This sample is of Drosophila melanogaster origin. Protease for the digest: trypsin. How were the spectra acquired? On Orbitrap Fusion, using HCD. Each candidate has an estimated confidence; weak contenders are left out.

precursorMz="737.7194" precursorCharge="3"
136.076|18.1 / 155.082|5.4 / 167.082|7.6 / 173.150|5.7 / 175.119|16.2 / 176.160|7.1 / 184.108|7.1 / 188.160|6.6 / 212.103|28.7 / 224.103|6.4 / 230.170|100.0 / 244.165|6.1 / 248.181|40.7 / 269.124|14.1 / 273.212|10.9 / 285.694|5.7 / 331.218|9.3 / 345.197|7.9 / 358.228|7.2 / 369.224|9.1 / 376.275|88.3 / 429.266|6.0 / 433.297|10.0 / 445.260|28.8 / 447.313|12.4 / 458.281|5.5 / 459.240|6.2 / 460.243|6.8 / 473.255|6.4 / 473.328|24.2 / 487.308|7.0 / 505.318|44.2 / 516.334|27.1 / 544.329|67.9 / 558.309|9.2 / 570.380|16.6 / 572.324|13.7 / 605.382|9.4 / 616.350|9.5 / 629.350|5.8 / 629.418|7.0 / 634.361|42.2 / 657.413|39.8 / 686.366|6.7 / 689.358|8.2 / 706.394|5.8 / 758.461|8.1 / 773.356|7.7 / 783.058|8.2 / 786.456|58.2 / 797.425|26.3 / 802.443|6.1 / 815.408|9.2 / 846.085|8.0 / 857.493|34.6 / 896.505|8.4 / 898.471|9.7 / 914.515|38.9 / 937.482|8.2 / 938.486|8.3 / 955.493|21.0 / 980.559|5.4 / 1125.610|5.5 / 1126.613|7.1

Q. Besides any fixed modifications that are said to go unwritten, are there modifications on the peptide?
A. Yes. On the peptide: a TMT 6/10/11-plex tag on the N-terminus and a TMT 6/10/11-plex tag on K16.

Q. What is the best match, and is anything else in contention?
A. [TMT6plex]-TNVIEAGPNMGTYEEK[TMT6plex]
Conf.: confident
Other possibilities: none

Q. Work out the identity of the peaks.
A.
136.076: imm. Y
155.082: int GP
184.108: int PN-CO
212.103: int PN
230.170: cleaved tag
269.124: int GPN
331.218: b(1)
376.275: y(1)
445.260: b(2)
487.308: y(2)-H2O
505.318: y(2)
516.334: a(3)
544.329: b(3)
616.350: y(3)-H2O
629.418: a(4)
634.361: y(3)
657.413: b(4)
758.461: a(5)
786.456: b(5)
797.425: y(4)
857.493: b(6)
896.505: b(7)-H2O
898.471: y(5)
914.515: b(7)
937.482: y(6)-H2O
938.486: y(6)-H2O isotope
955.493: y(6)
1125.610: b(9)
1126.613: b(9) isotope

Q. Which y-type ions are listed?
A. y1, y2, y3, y4, y5 and y6.

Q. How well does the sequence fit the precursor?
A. Using the theoretical m/z of 737.7171, one obtains an error of +3.1 ppm.

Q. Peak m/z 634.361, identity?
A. The m/z 634.361 peak is y(3), meaning the last 3 residues (EEK), charge 1+.